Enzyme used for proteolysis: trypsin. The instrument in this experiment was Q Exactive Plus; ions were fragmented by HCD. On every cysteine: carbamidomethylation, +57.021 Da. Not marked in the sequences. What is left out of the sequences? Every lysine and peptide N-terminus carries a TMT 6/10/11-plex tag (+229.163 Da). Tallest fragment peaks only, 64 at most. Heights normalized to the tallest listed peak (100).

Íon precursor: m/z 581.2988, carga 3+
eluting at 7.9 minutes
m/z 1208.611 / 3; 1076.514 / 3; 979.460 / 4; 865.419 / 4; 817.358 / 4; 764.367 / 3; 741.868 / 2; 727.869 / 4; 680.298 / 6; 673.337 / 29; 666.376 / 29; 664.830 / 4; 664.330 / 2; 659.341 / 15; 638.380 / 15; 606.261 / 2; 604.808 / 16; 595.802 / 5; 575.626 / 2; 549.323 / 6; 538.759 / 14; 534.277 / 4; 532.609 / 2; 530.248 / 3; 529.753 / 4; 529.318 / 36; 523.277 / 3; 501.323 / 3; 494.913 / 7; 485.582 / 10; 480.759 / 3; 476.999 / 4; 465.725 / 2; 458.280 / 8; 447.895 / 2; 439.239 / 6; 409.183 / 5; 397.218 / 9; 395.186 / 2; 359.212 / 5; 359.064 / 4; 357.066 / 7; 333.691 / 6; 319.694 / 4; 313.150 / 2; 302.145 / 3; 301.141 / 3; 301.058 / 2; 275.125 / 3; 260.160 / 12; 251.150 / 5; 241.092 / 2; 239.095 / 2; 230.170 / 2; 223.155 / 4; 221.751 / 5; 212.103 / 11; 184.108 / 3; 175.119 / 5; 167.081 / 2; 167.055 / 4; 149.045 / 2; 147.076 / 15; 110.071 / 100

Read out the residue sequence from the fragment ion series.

The precursor has m/z 581.2988 and charge 3+, which gives a neutral mass of 1740.875 Da.

Stepping through the y ions from the C-terminus, beginning from water plus a proton (19.018):
y1 147.076: +128.058 = Q
y2 260.160: +113.084 = L/I
y3 397.218: +137.058 = H
y4 534.277: +137.059 = H
y6 764.367: +230.090 = perhaps E + T, or M + V (order unknown)
y7 865.419: +101.052 = T
y8 979.460: +114.041 = N
y9 1076.514: +97.054 = P
MH+ exceeds the last y ion by 665.37, corresponding to a gap that this step does not resolve

b-ion series, N-terminus onward, starting at 1.007 (a proton):
b1 359.212: +358.205 = E with the terminal +229.16
b2 458.280: +99.068 = V
b3 529.318: +71.038 = A
b4 666.376: +137.058 = H
b(n) 1208.611: +542.235 = a gap that this step does not resolve

Result: EVAHPNT<gap 230.090>HHLQ, incomplete where a mass is shown. I and L are not distinguished.

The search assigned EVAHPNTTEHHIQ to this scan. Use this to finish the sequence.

Gap 230.090 -> TE (230.090)
Whole peptide: calculated 1740.875 Da, measured 1740.875.

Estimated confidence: 0.99
Identified fragments: 147.076 y1, 260.160 y2, 397.218 y3, 534.277 y4, 764.367 y6, 865.419 y7, 979.460 y8, 1076.514 y9, 538.759 y9^2, 359.212 b1, 458.280 b2, 529.318 b3, 666.376 b4, 333.691 b4^2, 439.239 b6^2, 1208.611 b9, 604.808 b9^2, 673.337 b10^2, 741.868 b11^2, 529.753 y9-18^2, 530.248 y9-17^2, 480.759 b7-18^2, 595.802 b9-18^2, 664.330 b10-18^2, 664.830 b10-17^2, 501.323 a3, 638.380 a4, 575.626 p-17^3, 184.108 int. PN-28, 212.103 int. PN, 223.155 int. HI-28, 251.150 int. HI, 275.125 int. HH, 313.150 int. PNT, 680.298 int. PNTTEH, 110.071 Imm-H, 230.170 whole tag